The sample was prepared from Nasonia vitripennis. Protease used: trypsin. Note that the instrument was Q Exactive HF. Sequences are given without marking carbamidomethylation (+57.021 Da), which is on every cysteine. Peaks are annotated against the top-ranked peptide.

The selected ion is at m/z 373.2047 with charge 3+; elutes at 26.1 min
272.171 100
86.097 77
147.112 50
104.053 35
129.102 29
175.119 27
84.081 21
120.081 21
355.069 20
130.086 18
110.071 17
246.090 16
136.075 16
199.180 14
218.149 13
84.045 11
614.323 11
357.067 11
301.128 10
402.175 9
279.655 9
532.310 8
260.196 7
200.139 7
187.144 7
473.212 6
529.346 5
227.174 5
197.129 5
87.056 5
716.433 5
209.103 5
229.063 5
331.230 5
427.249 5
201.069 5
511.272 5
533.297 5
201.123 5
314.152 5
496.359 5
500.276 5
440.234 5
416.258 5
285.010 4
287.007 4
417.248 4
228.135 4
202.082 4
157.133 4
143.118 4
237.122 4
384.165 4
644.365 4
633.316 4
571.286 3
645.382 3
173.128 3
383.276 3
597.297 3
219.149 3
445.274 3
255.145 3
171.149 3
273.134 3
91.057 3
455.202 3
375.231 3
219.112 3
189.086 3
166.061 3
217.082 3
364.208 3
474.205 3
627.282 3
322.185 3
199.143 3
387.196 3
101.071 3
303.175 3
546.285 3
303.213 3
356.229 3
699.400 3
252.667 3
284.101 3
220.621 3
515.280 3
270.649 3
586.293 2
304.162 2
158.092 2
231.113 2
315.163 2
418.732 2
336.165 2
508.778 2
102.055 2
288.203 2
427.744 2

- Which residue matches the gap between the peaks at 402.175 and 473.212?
  A residue mass of 71.037, that of alanine (A), matches the observed gap of 71.037.

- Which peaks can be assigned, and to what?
  84.081 imm(K-NH3)
86.097 imm(L/I)
87.056 imm(N)
110.071 imm(H)
129.102 y1-H2O
130.086 y1-NH3
136.075 imm(Y)
147.112 y1
200.139 y2-H2O
201.123 y2-NH3
218.149 y2
237.122 a2
315.163 internal LSN
322.185 internal HAL
331.230 y3
384.165 b3-H2O
402.175 b3
418.732 y8-NH3^2+
427.249 y8^2+
445.274 y4
455.202 b4-H2O
473.212 b4
508.778 y9^2+
515.280 y5-NH3
532.310 y5
586.293 b5
645.382 y6
699.400 y7-NH3
716.433 y7

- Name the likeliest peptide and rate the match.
  TYHALSNLAK, 0.99

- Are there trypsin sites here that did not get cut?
  No missed sites.

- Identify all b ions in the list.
  b3, b4 and b5.

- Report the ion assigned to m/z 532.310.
  The peak at m/z 532.310 is assigned to y5, which represents the last 5 residues (SNLAK), charge 1+.

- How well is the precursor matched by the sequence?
  theoretical_mz=373.2049; error=-0.4 ppm.